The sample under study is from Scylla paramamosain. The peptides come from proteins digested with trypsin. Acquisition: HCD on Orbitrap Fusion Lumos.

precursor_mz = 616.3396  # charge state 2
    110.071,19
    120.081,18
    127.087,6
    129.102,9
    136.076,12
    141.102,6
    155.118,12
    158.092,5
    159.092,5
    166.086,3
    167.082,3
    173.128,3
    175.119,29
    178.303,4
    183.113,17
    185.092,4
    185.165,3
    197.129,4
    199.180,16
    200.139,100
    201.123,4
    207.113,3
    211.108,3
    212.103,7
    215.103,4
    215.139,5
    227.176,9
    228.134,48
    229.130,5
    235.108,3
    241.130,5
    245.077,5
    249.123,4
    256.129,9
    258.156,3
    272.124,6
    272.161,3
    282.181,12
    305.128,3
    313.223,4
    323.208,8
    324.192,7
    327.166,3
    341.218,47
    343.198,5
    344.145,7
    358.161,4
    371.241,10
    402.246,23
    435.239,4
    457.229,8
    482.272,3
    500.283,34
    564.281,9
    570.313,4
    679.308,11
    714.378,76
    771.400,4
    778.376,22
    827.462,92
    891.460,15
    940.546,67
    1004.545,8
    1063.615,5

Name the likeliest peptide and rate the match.
NLLIVDEIM[Oxidation]R (confidence 0.99)

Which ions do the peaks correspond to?
175.119 → y1
435.239 → y3
564.281 → y4
679.308 → y5
778.376 → y6
891.460 → y7
1004.545 → y8
228.134 → b2
341.218 → b3
158.092 → y1-NH3
258.156 → y2-CH4SO
305.128 → y2-NH3
371.241 → y3-CH4SO
500.283 → y4-CH4SO
714.378 → y6-CH4SO
827.462 → y7-CH4SO
940.546 → y8-CH4SO
211.108 → b2-NH3
323.208 → b3-H2O
324.192 → b3-NH3
200.139 → a2
313.223 → a3
344.145 → internal VDE
358.161 → internal DEI
457.229 → internal IVDE

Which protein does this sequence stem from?
T-complex protein 1 subunit zeta (O3P69_000743, A0AAW0UQW5), residues 515 to 524.

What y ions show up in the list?
y1, y3, y4, y5, y6, y7 and y8.

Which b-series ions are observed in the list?
b2 and b3.